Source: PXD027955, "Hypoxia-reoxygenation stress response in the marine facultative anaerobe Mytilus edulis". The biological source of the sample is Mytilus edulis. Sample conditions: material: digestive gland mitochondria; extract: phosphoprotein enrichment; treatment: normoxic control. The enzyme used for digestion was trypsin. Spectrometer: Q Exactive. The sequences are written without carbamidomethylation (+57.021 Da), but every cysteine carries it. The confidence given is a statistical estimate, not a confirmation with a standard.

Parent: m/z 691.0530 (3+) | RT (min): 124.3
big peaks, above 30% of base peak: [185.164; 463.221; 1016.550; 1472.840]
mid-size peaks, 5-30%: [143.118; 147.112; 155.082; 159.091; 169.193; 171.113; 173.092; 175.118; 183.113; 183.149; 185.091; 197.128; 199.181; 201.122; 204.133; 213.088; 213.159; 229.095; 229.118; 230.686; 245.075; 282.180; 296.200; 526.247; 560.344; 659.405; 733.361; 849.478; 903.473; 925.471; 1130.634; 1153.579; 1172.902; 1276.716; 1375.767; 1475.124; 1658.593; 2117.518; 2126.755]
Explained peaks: 147.112 y1 | 204.133 y2 | 560.344 y5 | 659.405 y6 | 903.473 y8 | 1016.550 y9 | 1276.716 y11 | 1375.767 y12 | 1472.840 y13 | 213.159 b2 | 925.471 b9-NH3 | 185.164 a2 | 143.118 int(LG-CO) | 171.113 int(LG) | 197.128 int(PV) | 201.122 int(LD-CO) | 229.118 int(LD) | 245.075 int(DE)
Suggested sequence: LVGTNNPVFLLDEVDKLGK
Confidence in the match: 0.99
Modified residues: none
Elemental formula: C94H155N23O29
Calculated mass: 2070.1361 Da
Precursor mass error: +0.5 ppm
Matched intensity: 53%
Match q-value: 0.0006
Measured neutral mass: 2070.137 Da